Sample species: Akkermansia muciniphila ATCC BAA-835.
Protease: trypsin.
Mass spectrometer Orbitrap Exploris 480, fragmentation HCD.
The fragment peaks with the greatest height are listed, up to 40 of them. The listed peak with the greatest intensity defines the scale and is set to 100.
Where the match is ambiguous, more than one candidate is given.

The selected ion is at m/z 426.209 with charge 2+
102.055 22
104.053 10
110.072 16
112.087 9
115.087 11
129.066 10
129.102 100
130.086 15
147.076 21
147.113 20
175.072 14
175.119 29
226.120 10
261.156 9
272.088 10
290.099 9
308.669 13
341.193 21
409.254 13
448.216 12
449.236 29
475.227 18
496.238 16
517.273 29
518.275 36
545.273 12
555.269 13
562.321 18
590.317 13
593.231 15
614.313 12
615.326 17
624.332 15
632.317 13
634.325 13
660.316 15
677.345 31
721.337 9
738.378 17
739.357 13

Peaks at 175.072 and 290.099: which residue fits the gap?
gap=115.027; residue=aspartate (D); residue mass=115.027

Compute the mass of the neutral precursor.
The calculation (m/z − 1.00728) × 2 returns 850.403 Da.

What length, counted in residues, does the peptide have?
8 residues.

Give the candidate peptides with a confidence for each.
SSDISTNK, probability 0.99

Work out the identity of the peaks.
129.102	y1-H2O
130.086	y1-NH3
147.076	a2
147.113	y1
175.072	b2
261.156	y2
272.088	b3-H2O
290.099	b3
449.236	y4
562.321	y5
660.316	y6-NH3
677.345	y6

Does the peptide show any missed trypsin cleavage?
No.

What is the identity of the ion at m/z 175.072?
The ion b2 gives the peak at m/z 175.072; it corresponds to the first 2 residues (SS), charge 1+.